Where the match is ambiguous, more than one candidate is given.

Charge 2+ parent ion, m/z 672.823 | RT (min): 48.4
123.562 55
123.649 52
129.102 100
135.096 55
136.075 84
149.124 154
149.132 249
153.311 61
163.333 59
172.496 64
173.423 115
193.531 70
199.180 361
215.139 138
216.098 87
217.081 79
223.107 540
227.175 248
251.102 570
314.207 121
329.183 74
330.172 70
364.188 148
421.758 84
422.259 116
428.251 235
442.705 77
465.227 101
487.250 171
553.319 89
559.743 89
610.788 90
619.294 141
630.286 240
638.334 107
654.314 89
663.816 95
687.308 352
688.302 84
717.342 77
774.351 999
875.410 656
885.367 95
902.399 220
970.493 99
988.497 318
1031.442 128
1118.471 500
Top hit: LLSEQSGPENDR
Confidence: 99%
Mods: none
Chemical formula: C54H89N17O23
Calculated monoisotopic mass: 1343.6317 Da
Share of listed intensity explained: 42%
Bond coverage: 6 of 11
Protein: ATP synthase subunit b (atpF, A0A3E2VHK8)
Position in protein: 137-148
Species: Enterocloster citroniae
Measured neutral mass: 1343.631 Da
Stretches of unproven order: P8-R12
Interpreted peaks:
  630.286 y5
  687.308 y6
  774.351 y7
  902.399 y8
  1031.442 y9
  1118.471 y10
  559.743 y10++
  227.175 b2
  314.207 b3
  885.367 y8-NH3
  442.705 y8-H2O++
  199.180 a2
  663.816 p-H2O++
  216.098 int(QS)
  217.081 int(SE)

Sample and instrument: Recorded for this sample: material: cell lysate; treatment: vehicle (DMSO); time: 4 h. Protease used: trypsin. Acquisition instrument: Orbitrap Fusion.